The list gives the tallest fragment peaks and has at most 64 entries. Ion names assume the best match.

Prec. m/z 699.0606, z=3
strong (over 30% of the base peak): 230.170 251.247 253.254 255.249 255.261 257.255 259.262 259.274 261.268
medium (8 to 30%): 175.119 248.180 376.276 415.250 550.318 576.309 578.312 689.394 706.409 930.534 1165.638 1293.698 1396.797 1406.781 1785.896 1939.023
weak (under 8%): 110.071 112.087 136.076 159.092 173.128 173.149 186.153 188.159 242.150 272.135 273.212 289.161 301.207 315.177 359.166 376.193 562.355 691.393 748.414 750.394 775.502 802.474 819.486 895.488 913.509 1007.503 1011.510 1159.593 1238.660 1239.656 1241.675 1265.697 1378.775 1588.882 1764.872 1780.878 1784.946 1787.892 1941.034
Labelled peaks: y1 (175.119) | y2 (289.161) | y3 (376.193) | y5 (576.309) | y6 (689.394) | y7 (802.474) | y8 (930.534) | b5 (1165.638) | b6 (1293.698) | b7 (1406.781) | y2-NH3 (272.135) | y3-NH3 (359.166) | y8-NH3 (913.509) | b9-H2O (1588.882) | a6 (1265.697) | imm. R-NH3 (112.087) | imm. Y (136.076) | imm. W (159.092) | intact tag (230.170)
Leading candidate: (tmt)-WYK(tmt)NDQLISISNR
Confidence in the match: high
Formula: C89[13C]8H153N23[15N]2O26
Monoisotopic mass: 2094.1628 Da
Error: -1.3 ppm
Matched intensity: 22%
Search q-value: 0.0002
Source protein: Obscurin-RhoGEF (MGAL_10B050380, A0A8B6D3Z8)
Location: 1623-1635
Neutral mass: 2094.160 Da
Residues whose order the peaks leave open: W1-D5, S9-I10

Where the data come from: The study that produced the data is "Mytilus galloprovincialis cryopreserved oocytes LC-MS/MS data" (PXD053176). Sample species: Mytilus galloprovincialis. Conditions of this sample: material: oocytes; multiplexed conditions: seawater control, DMSO 1.5 M, ethylene glycol 1.5 M, each cryoprotectant with flash freezing or monitored slow freezing; fraction: 7. The peptides come from proteins digested with trypsin. MS instrument: LTQ Orbitrap Elite.